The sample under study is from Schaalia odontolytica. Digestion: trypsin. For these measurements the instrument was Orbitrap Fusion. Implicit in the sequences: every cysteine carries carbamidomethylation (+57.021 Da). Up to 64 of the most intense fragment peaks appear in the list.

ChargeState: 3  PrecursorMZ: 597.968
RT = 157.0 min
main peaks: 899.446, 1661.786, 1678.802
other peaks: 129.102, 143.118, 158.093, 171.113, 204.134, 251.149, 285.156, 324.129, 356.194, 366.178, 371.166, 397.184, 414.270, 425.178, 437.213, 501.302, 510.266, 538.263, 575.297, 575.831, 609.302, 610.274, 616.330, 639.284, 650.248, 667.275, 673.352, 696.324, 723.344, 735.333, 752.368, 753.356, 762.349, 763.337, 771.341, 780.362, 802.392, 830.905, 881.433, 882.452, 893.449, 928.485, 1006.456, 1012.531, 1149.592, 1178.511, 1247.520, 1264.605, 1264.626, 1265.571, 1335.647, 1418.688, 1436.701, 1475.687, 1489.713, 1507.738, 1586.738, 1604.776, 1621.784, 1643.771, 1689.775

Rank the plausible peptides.
#1 IGNATADHLPEGDSPLGK (99%)

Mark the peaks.
y1-H2O	129.102
a2	143.118
b2	171.113
y2	204.134
internal HL	251.149
b3	285.156
internal ADH	324.129
b4	356.194
internal DHL	366.178
y4	414.270
internal TADH	425.178
internal ADHL	437.213
y5	501.302
b6-H2O	510.266
y11++	575.297
y6	616.330
y7	673.352
a8	752.368
b8-H2O	762.349
b8-NH3	763.337
b8	780.362
y8	802.392
y17-H2O++	830.905
y9-H2O	881.433
b9	893.449
y9	899.446
y10	1012.531
y11	1149.592
y12	1264.626
y13	1335.647
y14-H2O	1418.688
y14	1436.701
b15	1475.687
y15-H2O	1489.713
y15	1507.738
y16	1621.784
y17-NH3	1661.786
y17	1678.802

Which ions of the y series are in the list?
y2, y4, y5, y6, y7, y8, y9, y10, y11, y12, y13, y14, y15, y16 and y17.

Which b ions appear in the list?
b2, b3, b4, b8, b9 and b15.